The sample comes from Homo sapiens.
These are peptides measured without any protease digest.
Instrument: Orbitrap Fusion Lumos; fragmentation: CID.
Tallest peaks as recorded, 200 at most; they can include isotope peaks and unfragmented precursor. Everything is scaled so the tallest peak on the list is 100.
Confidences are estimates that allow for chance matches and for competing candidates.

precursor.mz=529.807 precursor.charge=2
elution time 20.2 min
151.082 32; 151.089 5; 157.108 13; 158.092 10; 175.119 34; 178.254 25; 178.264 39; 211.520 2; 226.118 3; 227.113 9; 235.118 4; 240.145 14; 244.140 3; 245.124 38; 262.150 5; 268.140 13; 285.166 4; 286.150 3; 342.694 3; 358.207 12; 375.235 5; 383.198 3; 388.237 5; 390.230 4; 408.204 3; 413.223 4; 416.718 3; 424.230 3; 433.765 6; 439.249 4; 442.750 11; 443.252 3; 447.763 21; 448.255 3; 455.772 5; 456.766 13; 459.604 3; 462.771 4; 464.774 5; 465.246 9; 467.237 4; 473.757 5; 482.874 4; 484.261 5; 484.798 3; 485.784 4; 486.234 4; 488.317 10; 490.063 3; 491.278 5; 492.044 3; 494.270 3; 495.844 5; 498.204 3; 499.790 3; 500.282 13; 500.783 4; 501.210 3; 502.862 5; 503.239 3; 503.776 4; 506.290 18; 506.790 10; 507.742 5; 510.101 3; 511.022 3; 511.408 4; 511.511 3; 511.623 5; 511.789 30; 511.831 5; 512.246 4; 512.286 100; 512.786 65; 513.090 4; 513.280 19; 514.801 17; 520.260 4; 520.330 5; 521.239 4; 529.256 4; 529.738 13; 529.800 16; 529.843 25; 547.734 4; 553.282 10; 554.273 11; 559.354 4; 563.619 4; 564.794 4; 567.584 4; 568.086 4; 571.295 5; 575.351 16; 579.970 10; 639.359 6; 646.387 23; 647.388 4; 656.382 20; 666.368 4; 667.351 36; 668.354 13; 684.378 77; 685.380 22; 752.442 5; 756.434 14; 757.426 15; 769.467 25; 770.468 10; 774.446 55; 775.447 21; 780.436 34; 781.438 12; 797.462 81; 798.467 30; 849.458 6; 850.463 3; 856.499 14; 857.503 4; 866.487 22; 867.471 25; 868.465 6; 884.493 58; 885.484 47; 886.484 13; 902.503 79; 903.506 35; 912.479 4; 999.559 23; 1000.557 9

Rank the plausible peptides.
- RQQASIISR - 99%

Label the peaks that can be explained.
157.108: y1-H2O | 158.092: y1-NH3 | 175.119: y1 | 244.140: y2-H2O | 245.124: y2-NH3 | 262.150: y2 | 268.140: b2-NH3 | 285.166: b2 | 286.150: b5^2 | 342.694: b6^2 | 358.207: y3-NH3 | 375.235: y3 | 390.230: b7-H2O^2 | 413.223: b3 | 442.750: b8^2 | 443.252: b8^2 13C | 467.237: b4-NH3 | 484.261: b4 | 488.317: y4 | 553.282: b5-H2O | 554.273: b5-NH3 | 571.295: b5 | 575.351: y5 | 646.387: y6 | 647.388: y6 13C | 656.382: a6 | 666.368: b6-H2O | 667.351: b6-NH3 | 668.354: b6-NH3 13C | 684.378: b6 | 685.380: b6 13C | 756.434: y7-H2O | 757.426: y7-NH3 | 769.467: a7 | 770.468: a7 13C | 774.446: y7 | 775.447: y7 13C | 780.436: b7-NH3 | 781.438: b7-NH3 13C | 797.462: b7 | 798.467: b7 13C | 856.499: a8 | 857.503: a8 13C | 866.487: b8-H2O | 867.471: b8-NH3 | 884.493: b8 | 885.484: y8-NH3 | 886.484: y8-NH3 13C | 902.503: y8 | 903.506: y8 13C

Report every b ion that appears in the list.
b2, b3, b4, b5, b6, b7 and b8.

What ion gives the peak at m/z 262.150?
The peak at m/z 262.150 belongs to y2, i.e. the last 2 residues (SR), charge 1+.

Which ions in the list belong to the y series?
y1, y2, y3, y4, y5, y6, y7 and y8.

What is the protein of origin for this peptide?
Intraflagellar transport protein 81 homolog (IFT81, Q8WYA0), residues 345 to 353.